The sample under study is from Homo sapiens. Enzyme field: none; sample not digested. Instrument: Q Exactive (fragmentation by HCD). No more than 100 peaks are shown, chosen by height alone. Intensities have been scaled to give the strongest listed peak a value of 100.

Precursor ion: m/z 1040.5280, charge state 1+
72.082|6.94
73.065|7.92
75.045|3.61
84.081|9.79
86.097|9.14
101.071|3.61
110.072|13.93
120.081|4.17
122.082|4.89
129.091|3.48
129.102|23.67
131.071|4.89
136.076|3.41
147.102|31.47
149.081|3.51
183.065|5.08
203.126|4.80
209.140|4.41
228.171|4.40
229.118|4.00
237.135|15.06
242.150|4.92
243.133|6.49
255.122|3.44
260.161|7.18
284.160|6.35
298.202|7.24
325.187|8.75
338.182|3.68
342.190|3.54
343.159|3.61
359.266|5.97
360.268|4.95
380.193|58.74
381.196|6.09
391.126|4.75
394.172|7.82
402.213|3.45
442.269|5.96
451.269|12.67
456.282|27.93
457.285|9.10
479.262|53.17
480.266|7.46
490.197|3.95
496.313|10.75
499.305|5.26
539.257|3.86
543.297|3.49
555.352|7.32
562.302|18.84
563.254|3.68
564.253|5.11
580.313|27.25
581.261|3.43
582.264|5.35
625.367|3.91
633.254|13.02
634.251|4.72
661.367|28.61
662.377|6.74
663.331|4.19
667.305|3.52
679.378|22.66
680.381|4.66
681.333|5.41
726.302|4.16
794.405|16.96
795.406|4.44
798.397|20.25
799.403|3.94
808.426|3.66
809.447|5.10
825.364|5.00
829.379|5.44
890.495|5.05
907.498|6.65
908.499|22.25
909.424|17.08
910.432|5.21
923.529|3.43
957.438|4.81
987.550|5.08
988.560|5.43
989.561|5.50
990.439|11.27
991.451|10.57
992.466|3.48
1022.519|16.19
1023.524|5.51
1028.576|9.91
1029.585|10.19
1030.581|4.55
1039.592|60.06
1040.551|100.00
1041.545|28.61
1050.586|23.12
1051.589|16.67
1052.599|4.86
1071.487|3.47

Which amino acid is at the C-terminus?
Leucine or isoleucine, L/I.

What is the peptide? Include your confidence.
LEHVTVDDL
Confidence: very strong

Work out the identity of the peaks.
  72.082 immonium V
  86.097 immonium L/I
  110.072 immonium H
  229.118 y2-H2O
  243.133 b2
  338.182 internal HVT
  380.193 b3
  381.196 b3 M+1
  451.269 a4
  479.262 b4
  480.266 b4 M+1
  562.302 b5-H2O
  580.313 b5
  661.367 b6-H2O
  662.377 b6-H2O M+1
  679.378 b6
  680.381 b6 M+1
  794.405 b7
  795.406 b7 M+1
  798.397 y7
  799.403 y7 M+1
  909.424 b8
  910.432 b8 M+1
  1022.519 precursor-H2O
  1023.524 precursor-H2O M+1

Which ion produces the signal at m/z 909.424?
What appears at m/z 909.424 is b8, namely the first 8 residues (LEHVTVDD), charge 1+.

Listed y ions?
y7.